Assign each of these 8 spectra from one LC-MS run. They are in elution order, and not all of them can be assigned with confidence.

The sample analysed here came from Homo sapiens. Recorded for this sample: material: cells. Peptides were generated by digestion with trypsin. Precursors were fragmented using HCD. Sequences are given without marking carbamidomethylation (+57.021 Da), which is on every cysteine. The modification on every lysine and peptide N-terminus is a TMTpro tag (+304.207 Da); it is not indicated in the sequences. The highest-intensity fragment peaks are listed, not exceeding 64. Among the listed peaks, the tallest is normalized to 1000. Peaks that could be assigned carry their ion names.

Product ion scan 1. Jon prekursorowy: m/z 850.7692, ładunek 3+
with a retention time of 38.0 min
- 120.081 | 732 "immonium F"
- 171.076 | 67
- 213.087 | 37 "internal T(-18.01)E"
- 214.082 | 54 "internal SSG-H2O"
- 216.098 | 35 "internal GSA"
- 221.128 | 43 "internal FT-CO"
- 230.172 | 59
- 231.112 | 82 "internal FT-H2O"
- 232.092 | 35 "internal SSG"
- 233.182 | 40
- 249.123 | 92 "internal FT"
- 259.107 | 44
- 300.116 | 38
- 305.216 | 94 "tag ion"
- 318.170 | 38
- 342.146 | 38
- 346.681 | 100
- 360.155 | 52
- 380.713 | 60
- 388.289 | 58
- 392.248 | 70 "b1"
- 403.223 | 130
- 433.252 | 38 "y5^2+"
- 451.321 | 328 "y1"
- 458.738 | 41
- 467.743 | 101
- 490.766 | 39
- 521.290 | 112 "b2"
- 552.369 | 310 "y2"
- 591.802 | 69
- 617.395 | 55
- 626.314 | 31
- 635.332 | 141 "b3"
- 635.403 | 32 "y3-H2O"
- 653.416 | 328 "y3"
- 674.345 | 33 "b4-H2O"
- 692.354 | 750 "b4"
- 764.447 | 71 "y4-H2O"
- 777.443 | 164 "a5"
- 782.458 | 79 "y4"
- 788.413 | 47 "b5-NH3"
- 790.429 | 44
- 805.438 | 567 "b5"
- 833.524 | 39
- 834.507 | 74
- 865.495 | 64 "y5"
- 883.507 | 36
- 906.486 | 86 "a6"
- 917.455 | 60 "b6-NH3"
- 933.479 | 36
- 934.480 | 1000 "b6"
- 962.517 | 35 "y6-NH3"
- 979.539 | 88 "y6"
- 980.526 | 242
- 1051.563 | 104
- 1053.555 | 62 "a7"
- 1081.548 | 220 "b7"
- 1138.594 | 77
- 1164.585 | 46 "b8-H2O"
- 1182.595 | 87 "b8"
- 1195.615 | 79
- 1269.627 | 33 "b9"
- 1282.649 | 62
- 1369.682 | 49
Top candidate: SENGLEFTSSGSANT(-18.01)ETTK (weak) or SENGLEFTSS(-18.01)GSANTETTK (very weak) or SENGLEFTS(-18.01)SGSANTETTK (very weak) or SENGLEFTSSGS(-18.01)ANTETTK (very weak)
Protein match: Non-selective voltage-gated ion channel VDAC1 (VDAC1, P21796); Location: 35-53

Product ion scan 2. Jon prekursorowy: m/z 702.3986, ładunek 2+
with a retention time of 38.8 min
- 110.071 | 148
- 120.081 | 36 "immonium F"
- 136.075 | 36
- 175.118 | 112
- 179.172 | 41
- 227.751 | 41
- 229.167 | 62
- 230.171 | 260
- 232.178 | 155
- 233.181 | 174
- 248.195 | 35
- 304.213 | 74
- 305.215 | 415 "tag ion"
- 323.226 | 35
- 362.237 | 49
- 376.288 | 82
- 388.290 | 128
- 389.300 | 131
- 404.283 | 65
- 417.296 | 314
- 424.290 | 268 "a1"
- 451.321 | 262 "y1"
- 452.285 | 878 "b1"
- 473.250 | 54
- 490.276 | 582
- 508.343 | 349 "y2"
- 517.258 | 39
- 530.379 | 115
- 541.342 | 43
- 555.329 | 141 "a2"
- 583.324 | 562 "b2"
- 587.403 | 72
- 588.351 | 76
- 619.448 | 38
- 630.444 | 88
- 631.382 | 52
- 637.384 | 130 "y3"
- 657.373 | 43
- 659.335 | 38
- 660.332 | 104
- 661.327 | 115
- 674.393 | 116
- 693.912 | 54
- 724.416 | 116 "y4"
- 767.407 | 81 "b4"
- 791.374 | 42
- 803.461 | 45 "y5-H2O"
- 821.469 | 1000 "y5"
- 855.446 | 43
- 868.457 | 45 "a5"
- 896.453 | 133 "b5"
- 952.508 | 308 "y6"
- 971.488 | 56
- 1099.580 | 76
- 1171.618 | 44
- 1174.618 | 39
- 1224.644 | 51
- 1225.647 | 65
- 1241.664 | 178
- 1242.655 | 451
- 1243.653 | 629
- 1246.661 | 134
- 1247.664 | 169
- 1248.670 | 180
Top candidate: FMPSEGK (very strong)
Precursor mass error: +3.6 ppm; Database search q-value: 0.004

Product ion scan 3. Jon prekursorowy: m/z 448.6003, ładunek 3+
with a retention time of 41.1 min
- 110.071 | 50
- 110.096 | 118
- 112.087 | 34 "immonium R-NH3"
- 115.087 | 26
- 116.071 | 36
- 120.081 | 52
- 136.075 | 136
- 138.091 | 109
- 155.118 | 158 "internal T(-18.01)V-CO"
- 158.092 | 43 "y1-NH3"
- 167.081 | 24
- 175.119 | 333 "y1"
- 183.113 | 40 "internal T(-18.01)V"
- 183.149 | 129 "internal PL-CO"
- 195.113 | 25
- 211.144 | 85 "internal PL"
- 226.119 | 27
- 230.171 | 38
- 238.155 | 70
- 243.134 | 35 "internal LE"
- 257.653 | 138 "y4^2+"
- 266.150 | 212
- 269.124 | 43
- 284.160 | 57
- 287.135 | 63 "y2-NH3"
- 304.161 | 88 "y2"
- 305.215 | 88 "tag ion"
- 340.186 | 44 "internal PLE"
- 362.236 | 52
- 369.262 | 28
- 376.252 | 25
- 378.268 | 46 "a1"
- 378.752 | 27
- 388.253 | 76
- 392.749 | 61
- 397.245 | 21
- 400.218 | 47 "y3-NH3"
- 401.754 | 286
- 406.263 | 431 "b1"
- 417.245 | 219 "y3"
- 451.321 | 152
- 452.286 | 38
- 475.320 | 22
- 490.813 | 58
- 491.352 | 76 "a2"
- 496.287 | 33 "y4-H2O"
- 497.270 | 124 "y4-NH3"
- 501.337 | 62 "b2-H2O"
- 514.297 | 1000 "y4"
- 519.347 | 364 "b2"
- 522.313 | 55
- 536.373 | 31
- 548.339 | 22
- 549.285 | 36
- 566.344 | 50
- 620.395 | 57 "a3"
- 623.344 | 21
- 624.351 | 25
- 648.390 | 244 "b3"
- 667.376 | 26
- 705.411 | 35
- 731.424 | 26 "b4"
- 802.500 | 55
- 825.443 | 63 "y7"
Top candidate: TLET(-18.01)VPLER (strong)
Precursor mass error: +0.7 ppm; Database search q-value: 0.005; Protein match: Heterogeneous nuclear ribonucleoproteins A2/B1 (HNRNPA2B1, P22626); Location: 4-12

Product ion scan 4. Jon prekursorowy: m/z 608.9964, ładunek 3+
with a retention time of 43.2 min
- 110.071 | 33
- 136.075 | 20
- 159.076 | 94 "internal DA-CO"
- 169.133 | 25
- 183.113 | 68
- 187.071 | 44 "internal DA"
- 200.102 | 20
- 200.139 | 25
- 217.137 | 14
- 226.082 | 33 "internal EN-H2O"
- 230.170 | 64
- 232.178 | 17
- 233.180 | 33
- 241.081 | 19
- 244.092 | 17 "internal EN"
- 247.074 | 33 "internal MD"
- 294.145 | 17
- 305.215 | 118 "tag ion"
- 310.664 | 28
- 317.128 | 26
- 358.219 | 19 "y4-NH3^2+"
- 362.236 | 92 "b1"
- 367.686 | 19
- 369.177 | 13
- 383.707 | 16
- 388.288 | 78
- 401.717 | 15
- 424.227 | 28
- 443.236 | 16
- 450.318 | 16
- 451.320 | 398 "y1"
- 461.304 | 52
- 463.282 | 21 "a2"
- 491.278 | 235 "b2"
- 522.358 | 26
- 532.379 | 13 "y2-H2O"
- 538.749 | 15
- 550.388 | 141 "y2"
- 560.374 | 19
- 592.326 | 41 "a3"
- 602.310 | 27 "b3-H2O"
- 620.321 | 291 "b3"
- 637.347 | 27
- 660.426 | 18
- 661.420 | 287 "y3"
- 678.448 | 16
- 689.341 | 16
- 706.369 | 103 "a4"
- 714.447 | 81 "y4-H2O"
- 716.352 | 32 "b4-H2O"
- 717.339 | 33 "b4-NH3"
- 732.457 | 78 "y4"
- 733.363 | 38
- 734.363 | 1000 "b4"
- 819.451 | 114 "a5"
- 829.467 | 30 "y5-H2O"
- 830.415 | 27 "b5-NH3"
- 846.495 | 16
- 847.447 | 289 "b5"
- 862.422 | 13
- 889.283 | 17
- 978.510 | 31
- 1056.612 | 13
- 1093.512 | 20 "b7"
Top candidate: GEENLMDAQ(-17.03)VK (weak)

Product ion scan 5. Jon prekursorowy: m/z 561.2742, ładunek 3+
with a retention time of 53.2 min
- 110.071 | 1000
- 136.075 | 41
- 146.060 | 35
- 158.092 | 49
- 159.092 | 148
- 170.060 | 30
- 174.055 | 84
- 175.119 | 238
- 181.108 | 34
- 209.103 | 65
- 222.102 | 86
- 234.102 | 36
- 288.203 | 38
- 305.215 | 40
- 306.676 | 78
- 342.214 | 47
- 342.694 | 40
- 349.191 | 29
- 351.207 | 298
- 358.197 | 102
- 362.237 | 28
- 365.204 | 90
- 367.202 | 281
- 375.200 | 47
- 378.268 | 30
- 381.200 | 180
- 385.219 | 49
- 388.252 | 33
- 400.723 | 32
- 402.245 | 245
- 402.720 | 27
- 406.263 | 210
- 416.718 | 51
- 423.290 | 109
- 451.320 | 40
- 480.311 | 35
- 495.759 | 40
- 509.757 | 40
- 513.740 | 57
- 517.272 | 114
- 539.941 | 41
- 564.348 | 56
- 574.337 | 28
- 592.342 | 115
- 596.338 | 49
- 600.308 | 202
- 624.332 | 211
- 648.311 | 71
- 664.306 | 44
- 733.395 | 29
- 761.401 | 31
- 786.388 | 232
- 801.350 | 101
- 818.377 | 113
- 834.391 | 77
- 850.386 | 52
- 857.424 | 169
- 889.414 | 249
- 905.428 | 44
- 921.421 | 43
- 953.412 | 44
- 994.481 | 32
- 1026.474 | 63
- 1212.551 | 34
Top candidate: unidentified

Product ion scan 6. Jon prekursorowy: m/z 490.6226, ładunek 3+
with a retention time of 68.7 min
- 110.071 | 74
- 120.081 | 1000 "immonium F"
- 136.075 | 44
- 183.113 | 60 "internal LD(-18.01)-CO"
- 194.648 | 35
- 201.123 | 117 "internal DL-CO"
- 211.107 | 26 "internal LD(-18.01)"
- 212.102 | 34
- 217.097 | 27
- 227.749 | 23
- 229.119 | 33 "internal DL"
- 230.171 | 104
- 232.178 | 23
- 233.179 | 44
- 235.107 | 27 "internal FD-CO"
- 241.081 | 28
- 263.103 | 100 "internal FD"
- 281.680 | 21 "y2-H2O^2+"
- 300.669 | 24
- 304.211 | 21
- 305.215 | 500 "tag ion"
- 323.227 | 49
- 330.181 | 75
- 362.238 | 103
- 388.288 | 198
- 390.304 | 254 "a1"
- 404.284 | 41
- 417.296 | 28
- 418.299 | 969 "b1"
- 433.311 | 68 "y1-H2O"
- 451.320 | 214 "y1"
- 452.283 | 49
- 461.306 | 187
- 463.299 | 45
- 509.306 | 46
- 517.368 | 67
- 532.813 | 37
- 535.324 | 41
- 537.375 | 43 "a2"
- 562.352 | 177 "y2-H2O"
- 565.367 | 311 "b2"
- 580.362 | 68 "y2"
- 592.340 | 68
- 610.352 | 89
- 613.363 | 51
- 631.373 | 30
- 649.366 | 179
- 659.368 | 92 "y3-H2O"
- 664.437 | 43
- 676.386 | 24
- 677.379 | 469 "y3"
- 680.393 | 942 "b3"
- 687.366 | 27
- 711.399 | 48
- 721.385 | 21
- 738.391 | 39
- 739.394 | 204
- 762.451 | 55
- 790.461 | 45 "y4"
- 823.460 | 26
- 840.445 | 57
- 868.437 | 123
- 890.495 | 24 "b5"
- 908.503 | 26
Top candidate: LFDLD(-18.01)EK (weak) or LFDLDE(-18.01)K (very weak)
Protein match: Protein SAAL1 (SAAL1, Q96ER3); Location: 210-216

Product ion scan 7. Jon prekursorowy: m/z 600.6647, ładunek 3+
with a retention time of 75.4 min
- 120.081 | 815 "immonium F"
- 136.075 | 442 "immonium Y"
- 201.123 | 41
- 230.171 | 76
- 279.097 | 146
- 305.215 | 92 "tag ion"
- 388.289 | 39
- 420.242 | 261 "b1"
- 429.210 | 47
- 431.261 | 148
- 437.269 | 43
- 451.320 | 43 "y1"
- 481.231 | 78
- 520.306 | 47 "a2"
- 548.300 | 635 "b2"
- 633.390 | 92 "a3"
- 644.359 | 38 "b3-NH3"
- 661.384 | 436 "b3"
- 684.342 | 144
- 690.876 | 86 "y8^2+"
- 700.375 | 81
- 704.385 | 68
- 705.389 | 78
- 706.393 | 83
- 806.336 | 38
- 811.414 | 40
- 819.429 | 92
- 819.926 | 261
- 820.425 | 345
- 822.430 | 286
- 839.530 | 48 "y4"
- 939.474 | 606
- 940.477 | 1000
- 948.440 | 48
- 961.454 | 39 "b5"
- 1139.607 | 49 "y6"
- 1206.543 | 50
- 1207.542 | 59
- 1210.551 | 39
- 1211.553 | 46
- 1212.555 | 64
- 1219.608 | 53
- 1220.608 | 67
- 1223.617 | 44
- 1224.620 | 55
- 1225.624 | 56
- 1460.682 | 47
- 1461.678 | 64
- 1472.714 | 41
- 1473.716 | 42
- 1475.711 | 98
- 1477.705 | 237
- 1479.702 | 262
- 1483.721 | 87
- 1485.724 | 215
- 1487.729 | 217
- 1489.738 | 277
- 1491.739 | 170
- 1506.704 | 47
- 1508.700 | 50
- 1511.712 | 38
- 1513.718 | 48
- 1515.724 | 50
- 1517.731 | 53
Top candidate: DQIYDIFQK, carrying a sodium ion in place of a proton (+21.982 Da) at an undetermined site (strong)
Protein match: Eukaryotic initiation factor 4A-I (EIF4A1, P60842); Location: 194-202

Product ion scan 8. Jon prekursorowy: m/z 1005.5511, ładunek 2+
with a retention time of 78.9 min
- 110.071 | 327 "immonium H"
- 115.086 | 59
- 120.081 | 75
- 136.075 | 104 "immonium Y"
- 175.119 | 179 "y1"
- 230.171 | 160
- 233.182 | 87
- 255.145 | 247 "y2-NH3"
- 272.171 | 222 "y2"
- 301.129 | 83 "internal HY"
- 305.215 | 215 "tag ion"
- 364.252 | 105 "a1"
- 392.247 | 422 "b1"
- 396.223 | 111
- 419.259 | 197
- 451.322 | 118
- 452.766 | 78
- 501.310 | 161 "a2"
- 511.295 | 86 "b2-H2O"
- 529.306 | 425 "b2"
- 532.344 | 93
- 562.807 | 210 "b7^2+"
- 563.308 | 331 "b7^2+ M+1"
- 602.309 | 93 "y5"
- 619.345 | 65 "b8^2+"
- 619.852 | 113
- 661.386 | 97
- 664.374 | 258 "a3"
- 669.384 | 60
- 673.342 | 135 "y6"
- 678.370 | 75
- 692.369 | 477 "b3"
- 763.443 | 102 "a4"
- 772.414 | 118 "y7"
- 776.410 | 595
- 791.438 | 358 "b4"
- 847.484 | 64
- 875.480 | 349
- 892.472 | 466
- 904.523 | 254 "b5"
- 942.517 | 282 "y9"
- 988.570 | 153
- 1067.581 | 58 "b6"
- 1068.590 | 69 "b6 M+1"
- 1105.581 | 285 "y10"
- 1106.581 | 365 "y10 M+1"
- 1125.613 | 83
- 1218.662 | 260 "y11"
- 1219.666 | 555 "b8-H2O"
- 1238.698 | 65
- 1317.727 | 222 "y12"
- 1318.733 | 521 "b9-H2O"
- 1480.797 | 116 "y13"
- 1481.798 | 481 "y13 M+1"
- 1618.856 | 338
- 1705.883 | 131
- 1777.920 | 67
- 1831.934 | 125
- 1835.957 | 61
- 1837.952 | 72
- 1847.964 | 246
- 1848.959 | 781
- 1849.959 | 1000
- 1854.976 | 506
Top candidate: SHYVLYGLVAAMQPR selected as M+1 (very strong)
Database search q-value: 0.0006; Protein match: 26S proteasome non-ATPase regulatory subunit 2 (PSMD2, Q13200); Location: 814-828